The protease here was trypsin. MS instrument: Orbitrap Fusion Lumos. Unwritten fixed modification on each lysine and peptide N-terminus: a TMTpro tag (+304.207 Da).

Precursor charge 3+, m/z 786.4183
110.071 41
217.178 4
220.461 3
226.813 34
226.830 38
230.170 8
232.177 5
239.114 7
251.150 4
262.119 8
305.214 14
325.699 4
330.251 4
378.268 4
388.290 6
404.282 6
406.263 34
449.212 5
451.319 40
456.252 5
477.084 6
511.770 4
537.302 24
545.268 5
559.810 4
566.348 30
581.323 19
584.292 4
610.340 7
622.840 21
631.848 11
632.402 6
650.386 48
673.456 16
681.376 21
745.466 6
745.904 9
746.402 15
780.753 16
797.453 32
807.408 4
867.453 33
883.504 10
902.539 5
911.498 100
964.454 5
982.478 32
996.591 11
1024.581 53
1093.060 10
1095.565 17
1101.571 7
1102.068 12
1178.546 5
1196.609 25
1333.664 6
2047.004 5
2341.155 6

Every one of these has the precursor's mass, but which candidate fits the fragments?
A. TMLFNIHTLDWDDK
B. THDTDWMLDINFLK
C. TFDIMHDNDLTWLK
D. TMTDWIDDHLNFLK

A (TMLFNIHTLDWDDK). Totals of matched b and y ions: 17 for A, 2 for B, 2 for C and 3 for D.

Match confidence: near certain
Peak labels:
H immonium: 110.07
int(HT): 239.11
int(IH): 251.15
int(FN): 262.12
whole tag: 305.21
a1+: 378.27
b1+: 406.26
y1+: 451.32
b2+: 537.30
y2+: 566.35
b7++: 581.32
b8-H2O++: 622.84
b8++: 631.85
b3+: 650.39
y3+: 681.38
b10++: 745.90
b10++ M+1: 746.40
b4+: 797.45
y4+: 867.45
a5+: 883.50
b5+: 911.50
y5+: 982.48
a6+: 996.59
b6+: 1024.58
y6+: 1095.57
y7+: 1196.61
y8+: 1333.66